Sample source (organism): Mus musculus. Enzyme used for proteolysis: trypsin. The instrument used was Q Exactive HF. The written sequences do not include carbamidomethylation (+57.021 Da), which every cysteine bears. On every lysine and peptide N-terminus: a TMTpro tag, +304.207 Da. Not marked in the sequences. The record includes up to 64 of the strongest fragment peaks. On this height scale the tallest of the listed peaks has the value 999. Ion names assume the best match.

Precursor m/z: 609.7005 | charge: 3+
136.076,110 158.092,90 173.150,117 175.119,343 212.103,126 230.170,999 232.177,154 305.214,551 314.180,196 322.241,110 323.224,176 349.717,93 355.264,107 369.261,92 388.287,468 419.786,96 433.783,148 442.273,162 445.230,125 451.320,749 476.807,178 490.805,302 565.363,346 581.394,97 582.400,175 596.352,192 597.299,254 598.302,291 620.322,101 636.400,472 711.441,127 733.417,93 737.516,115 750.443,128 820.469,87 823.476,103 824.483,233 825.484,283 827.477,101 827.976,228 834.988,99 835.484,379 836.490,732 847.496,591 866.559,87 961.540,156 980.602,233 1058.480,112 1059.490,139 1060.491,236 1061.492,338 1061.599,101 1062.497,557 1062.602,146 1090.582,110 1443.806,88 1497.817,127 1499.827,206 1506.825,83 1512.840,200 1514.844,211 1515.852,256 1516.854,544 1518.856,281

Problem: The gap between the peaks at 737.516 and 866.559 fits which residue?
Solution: That is a gap of 129.043, so it matches glutamate (E) (residue mass 129.043).

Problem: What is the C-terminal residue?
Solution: Lysine, i.e. K.

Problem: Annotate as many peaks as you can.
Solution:
- y1 +K, 451.320
- y2 +N, 565.363
- y3 +A, 636.400
- y4 +N, 750.443
- y5 +P, 847.496
- y6 +N, 961.540
- y7 +E, 1090.582
- b1 +K, 737.516
- b1^2, 369.261
- b2 +E, 866.559
- b2^2, 433.783
- b3 +N, 980.602
- b3^2, 490.805
- b5^2 +PN, 596.352
- y4-NH3, 733.417
- whole tag, 305.214

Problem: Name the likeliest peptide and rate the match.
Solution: KENPNANK
Estimated confidence: almost certain, 99%

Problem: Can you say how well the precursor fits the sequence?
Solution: The mass error is -1.9 ppm, as the calculated m/z is 609.7017.

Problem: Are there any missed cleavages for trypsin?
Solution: Cleavage did not occur after K1; the total is 1.